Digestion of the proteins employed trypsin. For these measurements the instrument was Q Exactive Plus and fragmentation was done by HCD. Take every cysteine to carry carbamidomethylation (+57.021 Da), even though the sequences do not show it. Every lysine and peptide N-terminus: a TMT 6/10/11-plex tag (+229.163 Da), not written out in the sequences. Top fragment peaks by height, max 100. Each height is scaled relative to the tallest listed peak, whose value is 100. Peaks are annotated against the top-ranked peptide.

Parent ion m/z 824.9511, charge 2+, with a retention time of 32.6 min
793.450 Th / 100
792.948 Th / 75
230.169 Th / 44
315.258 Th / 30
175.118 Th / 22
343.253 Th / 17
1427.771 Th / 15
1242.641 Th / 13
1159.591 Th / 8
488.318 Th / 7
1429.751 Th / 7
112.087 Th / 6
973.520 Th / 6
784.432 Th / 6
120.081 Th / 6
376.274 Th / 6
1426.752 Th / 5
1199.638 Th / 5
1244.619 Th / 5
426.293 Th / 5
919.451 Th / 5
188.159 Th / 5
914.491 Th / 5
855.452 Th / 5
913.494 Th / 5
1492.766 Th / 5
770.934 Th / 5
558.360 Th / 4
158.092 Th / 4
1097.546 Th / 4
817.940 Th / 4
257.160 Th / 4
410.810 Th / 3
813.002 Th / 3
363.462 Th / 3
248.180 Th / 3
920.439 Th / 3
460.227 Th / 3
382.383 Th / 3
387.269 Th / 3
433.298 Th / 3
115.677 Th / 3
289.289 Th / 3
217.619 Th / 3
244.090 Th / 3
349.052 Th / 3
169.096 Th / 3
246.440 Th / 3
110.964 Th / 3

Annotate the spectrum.
175.118 [y1], 387.269 [y3], 488.318 [y4], 973.520 [y8], 343.253 [b1], 919.451 [b5], 158.092 [y1-17], 257.160 [y2-17], 1242.641 [y10-64], 426.293 [b2-64], 855.452 [b5-64], 1244.619 [b8-18], 315.258 [a1], 792.948 [precursor-64^2], 112.087 [imm R-17], 230.169 [tag ion], 793.450 [precursor-64^2+i]

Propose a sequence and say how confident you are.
{"IM(ox)WNELETLVR": 0.99}